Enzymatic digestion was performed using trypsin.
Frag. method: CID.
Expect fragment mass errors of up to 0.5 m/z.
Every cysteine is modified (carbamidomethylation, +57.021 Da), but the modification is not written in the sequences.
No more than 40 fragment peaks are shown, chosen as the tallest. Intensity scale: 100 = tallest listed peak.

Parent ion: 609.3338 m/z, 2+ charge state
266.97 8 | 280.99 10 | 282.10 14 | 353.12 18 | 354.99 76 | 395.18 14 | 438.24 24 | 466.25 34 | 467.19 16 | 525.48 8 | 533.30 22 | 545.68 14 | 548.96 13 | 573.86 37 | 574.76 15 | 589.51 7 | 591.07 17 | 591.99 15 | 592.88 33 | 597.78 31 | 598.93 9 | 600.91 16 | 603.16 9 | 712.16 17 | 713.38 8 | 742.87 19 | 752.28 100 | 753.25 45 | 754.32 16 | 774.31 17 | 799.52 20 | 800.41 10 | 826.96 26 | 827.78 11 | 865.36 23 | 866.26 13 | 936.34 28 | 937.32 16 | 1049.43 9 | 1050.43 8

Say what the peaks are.
y_3 +TFK at 395.18, y_6 +PME at 752.28, y_7 +L at 865.36, y_8 +A at 936.34, y_9 +I at 1049.43, y_9^2 at 525.48, y_10^2 +P at 573.86, b_3 +API at 282.10, b_4 +A at 353.12, b_5 +L at 466.25, a_5 at 438.24, y_6 isotope at 753.25, y_7 isotope at 866.26, y_8 isotope at 937.32

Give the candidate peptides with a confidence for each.
APIALPMETFK [99%]

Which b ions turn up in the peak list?
b3, b4 and b5.

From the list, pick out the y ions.
y3, y6, y7, y8, y9 and y10.

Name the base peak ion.
m/z 752.28 = y_6; the last 6 residues (PMETFK), charge 1+.

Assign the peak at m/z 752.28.
That peak, m/z 752.28, is y_6: the last 6 residues (PMETFK), charge 1+.